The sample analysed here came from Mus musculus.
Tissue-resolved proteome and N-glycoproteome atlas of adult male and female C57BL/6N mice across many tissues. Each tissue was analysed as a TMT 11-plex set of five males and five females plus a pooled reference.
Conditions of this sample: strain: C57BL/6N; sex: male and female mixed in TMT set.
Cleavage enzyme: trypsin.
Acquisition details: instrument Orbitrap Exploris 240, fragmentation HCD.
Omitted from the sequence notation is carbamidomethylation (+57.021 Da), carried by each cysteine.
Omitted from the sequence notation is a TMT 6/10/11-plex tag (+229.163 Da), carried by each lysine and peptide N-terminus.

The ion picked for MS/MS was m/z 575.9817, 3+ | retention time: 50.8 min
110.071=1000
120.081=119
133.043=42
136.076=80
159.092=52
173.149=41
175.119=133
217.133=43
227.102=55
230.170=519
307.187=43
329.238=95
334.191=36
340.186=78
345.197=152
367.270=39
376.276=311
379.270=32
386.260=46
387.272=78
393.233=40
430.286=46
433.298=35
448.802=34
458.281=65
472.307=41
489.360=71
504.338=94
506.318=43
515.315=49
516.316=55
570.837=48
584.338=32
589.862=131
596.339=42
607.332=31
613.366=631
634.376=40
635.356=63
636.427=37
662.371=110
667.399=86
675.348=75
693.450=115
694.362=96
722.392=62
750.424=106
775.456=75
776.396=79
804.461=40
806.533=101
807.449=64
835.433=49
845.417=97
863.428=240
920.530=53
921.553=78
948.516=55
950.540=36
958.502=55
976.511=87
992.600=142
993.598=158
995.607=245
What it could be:
- VWCTSLHPELVR, probability 0.99
PTMs: only the fixed ones | Molecular formula: C75[13C]4H125N20[15N]O20S | Intensity explained: 54% | Cleavages seen: 10 of 11 | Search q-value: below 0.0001 | Stretches of unproven order: L10-V11
Annotated peaks: y1 175.119, y3 387.272, y4 516.316, y5 613.366, y5²⁺ 307.187, y6 750.424, y8 950.540, b1 329.238, b2 515.315, b3 675.348, b4 776.396, b5 863.428, b6 976.511, y5-NH3 596.339, b5-H2O 845.417, b6-H2O 958.502, a5 835.433, a6 948.516, PE internal 227.102, PEL internal 340.186, immonium H 110.071, immonium C(cam) 133.043, immonium W 159.092, intact tag 230.170